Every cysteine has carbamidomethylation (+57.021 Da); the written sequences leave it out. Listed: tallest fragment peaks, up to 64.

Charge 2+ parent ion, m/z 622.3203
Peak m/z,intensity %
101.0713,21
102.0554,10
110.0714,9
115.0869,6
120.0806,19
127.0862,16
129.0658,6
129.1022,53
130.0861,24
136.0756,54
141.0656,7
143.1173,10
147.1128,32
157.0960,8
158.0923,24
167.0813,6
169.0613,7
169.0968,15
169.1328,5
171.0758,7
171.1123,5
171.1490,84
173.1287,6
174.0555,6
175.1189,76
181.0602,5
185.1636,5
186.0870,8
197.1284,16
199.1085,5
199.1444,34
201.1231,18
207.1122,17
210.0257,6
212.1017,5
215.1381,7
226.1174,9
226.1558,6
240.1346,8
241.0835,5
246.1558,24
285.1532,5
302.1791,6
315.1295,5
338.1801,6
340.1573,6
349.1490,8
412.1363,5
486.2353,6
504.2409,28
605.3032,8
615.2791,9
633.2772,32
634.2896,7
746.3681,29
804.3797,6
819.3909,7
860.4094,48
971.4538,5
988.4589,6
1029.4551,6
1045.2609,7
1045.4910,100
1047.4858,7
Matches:
#1 VVGQNLEEEAR (near certain)
Formula: C51H86N16O20
Error: +4.5 ppm
Protein: PH domain-containing protein (PTTT1_LOCUS25338, A0A8J9X2X6)
Position in protein: 706-716
Neutral mass: 1242.626 Da
Residues whose order the peaks leave open: G3-Q4
Annotation: Q immonium = 101.0713; E immonium = 102.0554; int(VG-CO) = 129.1022; int(VG) = 157.0960; y1-NH3 = 158.0923; a2 = 171.1490; y1 = 175.1189; int(GQ) = 186.0870; b2 = 199.1444; y2 = 246.1558; int(VGQ) = 285.1532; y4-H2O = 486.2353; y4 = 504.2409; y5-H2O = 615.2791; y5 = 633.2772; y6 = 746.3681; y7 = 860.4094; y9 = 1045.4910

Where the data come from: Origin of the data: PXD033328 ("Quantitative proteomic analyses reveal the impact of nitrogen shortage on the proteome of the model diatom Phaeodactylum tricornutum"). Organism of origin: Phaeodactylum tricornutum. Recorded for this sample: strain: Pt1 CCMP2561; material: cells; time: 7 days. Protease: trypsin. The measurements used Q Exactive HF as the mass spectrometer and HCD for fragmentation.